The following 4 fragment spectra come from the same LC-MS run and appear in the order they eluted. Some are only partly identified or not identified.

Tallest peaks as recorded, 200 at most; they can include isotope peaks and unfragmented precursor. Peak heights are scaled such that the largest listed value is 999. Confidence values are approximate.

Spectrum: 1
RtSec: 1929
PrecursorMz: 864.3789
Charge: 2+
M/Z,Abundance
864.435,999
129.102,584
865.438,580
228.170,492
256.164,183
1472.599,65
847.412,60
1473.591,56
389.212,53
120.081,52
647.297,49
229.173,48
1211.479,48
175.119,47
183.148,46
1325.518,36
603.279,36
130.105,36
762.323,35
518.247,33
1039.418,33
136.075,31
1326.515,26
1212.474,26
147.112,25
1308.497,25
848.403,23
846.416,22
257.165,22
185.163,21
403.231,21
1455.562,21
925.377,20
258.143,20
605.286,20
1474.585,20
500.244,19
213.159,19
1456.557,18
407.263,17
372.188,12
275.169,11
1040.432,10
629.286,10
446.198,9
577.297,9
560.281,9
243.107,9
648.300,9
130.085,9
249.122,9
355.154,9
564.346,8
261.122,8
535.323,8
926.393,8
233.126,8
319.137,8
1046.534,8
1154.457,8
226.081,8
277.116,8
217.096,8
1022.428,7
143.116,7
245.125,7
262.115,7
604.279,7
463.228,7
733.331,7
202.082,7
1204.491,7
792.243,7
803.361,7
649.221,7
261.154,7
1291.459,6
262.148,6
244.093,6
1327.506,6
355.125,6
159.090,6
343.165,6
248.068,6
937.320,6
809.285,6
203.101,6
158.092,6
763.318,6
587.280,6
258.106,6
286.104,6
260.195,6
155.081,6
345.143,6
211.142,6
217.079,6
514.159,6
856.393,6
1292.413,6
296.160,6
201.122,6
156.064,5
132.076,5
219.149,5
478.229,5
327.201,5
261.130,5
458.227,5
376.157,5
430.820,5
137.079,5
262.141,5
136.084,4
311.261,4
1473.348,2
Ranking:
  (+57.02)-VVFNGDNYDEENQK | 70%
Assignments:
imm(F) 120.081
a1 129.102
y1-NH3 130.085
a1 isotope 130.105
imm(Y) 136.075
imm(Y) isotope 137.079
y1 147.112
int EN-H2O 226.081
a2 228.170
a2 isotope 229.173
int NQ 243.107
int EN 244.093
b2 256.164
y2-NH3 258.143
int FN 262.115
y2 275.169
int FNG 319.137
y3-NH3 372.188
y3 389.212
b3 403.231
b4-NH3 500.244
y4 518.247
y5-H2O 629.286
y5 647.297
y5 isotope 648.300
y6 762.323
b7 803.361
y7 925.377
y8 1039.418
y9 1154.457
y10 1211.479
y10 isotope 1212.474
y11-NH3 1308.497
y11 1325.518
y11 isotope 1326.515
y12-NH3 1455.562
y12-NH3 isotope 1456.557
y12 1472.599
y12 isotope 1473.591
y12 2nd isotope 1474.585

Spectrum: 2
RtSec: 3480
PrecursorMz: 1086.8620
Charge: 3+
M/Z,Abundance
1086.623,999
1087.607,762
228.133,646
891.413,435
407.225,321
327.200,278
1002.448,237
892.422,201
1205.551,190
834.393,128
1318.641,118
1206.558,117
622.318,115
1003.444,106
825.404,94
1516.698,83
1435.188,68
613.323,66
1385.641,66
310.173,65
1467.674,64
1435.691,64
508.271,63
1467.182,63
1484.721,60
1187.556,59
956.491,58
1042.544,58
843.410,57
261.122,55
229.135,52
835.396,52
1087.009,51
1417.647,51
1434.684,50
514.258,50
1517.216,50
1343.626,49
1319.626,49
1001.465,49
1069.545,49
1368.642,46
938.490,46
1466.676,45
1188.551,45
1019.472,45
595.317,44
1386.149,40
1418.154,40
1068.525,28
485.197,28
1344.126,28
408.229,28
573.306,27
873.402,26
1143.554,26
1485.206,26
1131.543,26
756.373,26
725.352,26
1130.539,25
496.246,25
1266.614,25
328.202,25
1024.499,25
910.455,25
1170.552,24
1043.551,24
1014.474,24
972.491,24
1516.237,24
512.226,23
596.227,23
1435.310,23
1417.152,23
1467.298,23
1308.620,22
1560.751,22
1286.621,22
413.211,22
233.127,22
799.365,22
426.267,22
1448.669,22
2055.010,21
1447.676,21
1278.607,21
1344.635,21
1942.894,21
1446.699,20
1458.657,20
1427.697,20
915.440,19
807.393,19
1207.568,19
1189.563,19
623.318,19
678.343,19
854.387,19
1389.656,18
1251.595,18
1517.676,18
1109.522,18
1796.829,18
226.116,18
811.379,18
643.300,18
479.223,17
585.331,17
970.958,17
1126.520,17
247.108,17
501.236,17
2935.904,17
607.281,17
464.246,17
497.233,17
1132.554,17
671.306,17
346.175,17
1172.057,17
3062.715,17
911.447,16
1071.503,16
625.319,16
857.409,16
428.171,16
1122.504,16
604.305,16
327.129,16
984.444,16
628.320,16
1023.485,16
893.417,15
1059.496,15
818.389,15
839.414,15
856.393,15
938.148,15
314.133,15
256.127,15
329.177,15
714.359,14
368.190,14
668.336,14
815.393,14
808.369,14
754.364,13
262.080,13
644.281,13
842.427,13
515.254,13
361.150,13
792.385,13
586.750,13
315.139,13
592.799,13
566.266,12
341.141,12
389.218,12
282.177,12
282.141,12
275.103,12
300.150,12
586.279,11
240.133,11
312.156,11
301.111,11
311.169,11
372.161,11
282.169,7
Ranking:
  VQVVM(+15.99)NTE(+57.02)GRPLDADIELWQGPDNTPYK | 40%
  VQVVM(+15.99)NTEGRPLD(+57.02)ADIELWQGPDNTPYK | 15%
  VQVVM(+15.99)NTEGRPLDAD(+57.02)IELWQGPDNTPYK | 15%
Localization is not certain.
Assignments (top candidate):
b2 228.133
b2 isotope 229.135
int PY-CO 233.127
int VM(+15.99) 247.108
int PY 261.122
y2 310.173
int PDN 327.129
b3 327.200
b3 isotope 328.202
int VVM(+15.99) 346.175
int VM(+15.99)N 361.150
y3-H2O 389.218
y3 407.225
y3 isotope 408.229
b4 426.267
int PDNT 428.171
y9-H2O++ 501.236
y4 508.271
b5 573.306
y5-H2O 604.305
y5 622.318
y5 isotope 623.318
int PLDADI 625.319
b14++ 792.385
y7 834.393
y7 isotope 835.396
y8-H2O 873.402
y8 891.413
y8 isotope 892.422
b8-CH4SO 910.455
b17++ 970.958
y9-H2O 1001.465
y9-NH3 1002.448
y9-NH3 isotope 1003.444
y9 1019.472
b10-NH3 1170.552
y10-H2O 1187.556
y10-H2O isotope 1188.551
y10-H2O 2nd isotope 1189.563
y10 1205.551
y10 isotope 1206.558
y10 2nd isotope 1207.568
b11-H2O 1266.614
y22++ 1286.621
y11 1318.641
y23++ 1343.626
y23++ isotope 1344.126
y23++ 2nd isotope 1344.635
y24++ 1417.152
b25-H2O++ 1417.647
b25-H2O++ isotope 1418.154
y25-CH4SO++ 1434.684
y25-CH4SO++ isotope 1435.188
y25-CH4SO++ 2nd isotope 1435.691
y12 1447.676
y12 isotope 1448.669
y25++ 1466.676
y25++ isotope 1467.182
y25++ 2nd isotope 1467.674
y26++ 1516.237
y13 1560.751

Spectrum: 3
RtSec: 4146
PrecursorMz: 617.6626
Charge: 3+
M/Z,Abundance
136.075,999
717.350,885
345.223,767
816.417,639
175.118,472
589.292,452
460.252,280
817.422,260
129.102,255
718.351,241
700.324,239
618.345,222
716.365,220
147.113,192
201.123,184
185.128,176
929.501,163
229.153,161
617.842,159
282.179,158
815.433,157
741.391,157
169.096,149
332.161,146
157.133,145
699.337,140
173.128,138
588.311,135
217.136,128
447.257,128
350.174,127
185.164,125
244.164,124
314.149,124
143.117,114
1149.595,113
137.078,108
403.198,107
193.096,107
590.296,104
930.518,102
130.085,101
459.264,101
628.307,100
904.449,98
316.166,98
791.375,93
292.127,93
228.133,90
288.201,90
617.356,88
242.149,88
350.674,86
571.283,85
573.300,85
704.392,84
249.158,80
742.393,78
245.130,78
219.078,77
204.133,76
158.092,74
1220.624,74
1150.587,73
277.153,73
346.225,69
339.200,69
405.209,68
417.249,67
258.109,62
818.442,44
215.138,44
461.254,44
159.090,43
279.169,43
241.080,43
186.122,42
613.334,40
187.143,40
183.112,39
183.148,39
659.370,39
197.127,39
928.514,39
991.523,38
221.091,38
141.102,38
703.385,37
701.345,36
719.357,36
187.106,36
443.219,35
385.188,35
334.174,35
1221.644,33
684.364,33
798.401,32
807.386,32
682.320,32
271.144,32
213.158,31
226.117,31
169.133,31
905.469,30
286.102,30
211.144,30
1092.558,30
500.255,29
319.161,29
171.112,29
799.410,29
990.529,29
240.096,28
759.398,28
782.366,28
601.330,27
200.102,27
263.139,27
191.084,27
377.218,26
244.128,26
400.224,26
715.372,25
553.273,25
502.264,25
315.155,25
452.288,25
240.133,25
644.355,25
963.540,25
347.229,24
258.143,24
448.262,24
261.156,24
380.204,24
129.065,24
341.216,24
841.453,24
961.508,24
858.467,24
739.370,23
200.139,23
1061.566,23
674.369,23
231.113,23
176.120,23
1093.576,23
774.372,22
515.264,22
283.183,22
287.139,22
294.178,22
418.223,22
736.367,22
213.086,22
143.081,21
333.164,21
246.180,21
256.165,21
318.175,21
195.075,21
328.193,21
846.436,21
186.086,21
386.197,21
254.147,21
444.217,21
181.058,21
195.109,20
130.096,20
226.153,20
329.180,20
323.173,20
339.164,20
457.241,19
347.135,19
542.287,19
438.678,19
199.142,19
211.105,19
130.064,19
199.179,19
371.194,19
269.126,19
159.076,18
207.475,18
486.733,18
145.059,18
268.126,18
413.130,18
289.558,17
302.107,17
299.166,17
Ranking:
  ISM(+15.99)LAVAGYLVQEN(+0.98)GIR | 99%
Calculated monoisotopic mass: 1849.9608 Da
Mass error: +2.8 ppm
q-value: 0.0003
Assignments:
int AG 129.065
imm(Y) 136.075
imm(Y) isotope 137.078
int AV-CO 143.117
int LA-CO 157.133
y1-NH3 158.092
int AV 171.112
a2 173.128
y1 175.118
y1 isotope 176.120
b2-H2O 183.112
int LA 185.128
int LV-CO 185.164
int GY-CO 193.096
int VQ-CO 200.139
b2 201.123
int LV 213.158
int GY 221.091
int VQ 228.133
int QE-H2O 240.096
int AVA 242.149
int YL-CO 249.158
int QE 258.109
int YL 277.153
y2 288.201
int AGY 292.127
y3-NH3 328.193
int M(+15.99)LA 332.161
int M(+15.99)LA isotope 333.164
int GYL 334.174
int LVQ 341.216
y3 345.223
y3 isotope 346.225
y3 2nd isotope 347.229
y6-H2O++ 350.174
y6-H2O++ isotope 350.674
int AGYL 405.209
y4-NH3 443.219
y4 460.252
y4 isotope 461.254
y5-H2O 571.283
y5 589.292
y5 isotope 590.296
b6-H2O 613.334
b7-H2O 684.364
y6-H2O 699.337
y6-NH3 700.324
y6 717.350
y6 isotope 718.351
y6 2nd isotope 719.357
b8-H2O 741.391
b8-H2O isotope 742.393
b8 759.398
y7-H2O 798.401
y7-H2O isotope 799.410
y7 816.417
y7 isotope 817.422
b9-CH4SO 858.467
b9-H2O 904.449
y8 929.501
y9 1092.558
y10 1149.595
y11 1220.624

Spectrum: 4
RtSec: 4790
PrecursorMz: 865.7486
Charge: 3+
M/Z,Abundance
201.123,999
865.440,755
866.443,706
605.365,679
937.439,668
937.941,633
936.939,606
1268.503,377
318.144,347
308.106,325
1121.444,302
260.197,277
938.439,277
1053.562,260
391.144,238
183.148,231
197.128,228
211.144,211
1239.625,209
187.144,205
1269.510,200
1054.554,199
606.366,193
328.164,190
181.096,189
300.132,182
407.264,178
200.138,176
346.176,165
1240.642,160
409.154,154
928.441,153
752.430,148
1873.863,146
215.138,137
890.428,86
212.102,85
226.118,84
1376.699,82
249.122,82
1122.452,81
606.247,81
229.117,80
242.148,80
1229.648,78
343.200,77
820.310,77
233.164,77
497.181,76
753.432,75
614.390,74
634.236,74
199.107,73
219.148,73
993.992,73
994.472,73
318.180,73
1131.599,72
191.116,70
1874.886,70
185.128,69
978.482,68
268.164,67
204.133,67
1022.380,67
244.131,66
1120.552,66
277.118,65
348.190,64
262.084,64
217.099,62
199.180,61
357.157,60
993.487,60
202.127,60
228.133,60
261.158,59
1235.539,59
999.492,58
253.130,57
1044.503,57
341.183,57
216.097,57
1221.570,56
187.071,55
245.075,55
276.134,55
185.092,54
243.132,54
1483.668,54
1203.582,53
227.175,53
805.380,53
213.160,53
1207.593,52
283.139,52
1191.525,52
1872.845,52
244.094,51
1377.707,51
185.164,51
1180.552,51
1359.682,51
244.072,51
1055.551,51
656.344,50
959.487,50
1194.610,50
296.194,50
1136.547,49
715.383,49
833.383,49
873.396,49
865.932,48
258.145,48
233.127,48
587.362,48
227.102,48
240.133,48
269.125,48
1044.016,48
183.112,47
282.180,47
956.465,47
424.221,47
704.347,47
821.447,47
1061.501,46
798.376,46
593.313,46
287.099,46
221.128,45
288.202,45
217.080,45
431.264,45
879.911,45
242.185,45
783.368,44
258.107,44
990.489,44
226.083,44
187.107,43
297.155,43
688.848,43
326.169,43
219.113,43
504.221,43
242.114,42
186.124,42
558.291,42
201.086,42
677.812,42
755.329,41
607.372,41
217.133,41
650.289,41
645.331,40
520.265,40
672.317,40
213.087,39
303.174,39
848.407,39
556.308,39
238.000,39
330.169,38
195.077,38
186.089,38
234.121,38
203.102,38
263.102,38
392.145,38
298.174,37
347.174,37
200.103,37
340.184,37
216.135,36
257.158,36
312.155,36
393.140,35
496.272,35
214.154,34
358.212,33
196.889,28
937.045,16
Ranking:
  TVFC(+57.02)TIPHM(+15.99)DHWSDVFPTFLK isolated at M+1 | 70%
  TVFC(+57.02)TIPH(+15.99)MDHWSDVFPTFLK isolated at M+1 | 20%
Localization is not certain.
Assignments (top candidate):
b2-H2O 183.112
b2 201.123
b2 isotope 202.127
y3++ 204.133
y2-H2O 242.185
y2 260.197
int FPT-H2O 328.164
int FPT 346.176
b3 348.190
int FC(+57.02)T-H2O 391.144
int FC(+57.02)T-H2O isotope 392.145
y3 407.264
int FC(+57.02)T 409.154
int PHM(+15.99)D 497.181
y5-H2O 587.362
y5 605.365
y5 isotope 606.366
y5 2nd isotope 607.372
int PHM(+15.99)DH 634.236
y11++ 688.848
b6-H2O 704.347
y6 752.430
y6 isotope 753.432
y14-NH3++ 879.911
y15++ 936.939
y15++ isotope 937.439
y15++ 2nd isotope 937.941
y15++ 3rd isotope 938.439
b8 956.465
y16++ 993.487
y16++ isotope 993.992
y17++ 1044.016
y9 1053.562
y10 1239.625
y11-NH3 1359.682
y11 1376.699
y11 isotope 1377.707
y15 1872.845
y15 isotope 1873.863

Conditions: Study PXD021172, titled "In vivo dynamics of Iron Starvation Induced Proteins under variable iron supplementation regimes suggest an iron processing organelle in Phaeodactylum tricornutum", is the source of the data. Biological source: Phaeodactylum tricornutum. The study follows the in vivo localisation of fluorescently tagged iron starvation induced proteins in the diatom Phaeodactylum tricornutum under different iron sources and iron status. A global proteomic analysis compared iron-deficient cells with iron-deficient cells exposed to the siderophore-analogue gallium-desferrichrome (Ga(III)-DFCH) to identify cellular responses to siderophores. Recorded for this sample: material: cells. Proteins were subjected to digestion with trypsin. MS used: Q Exactive Plus.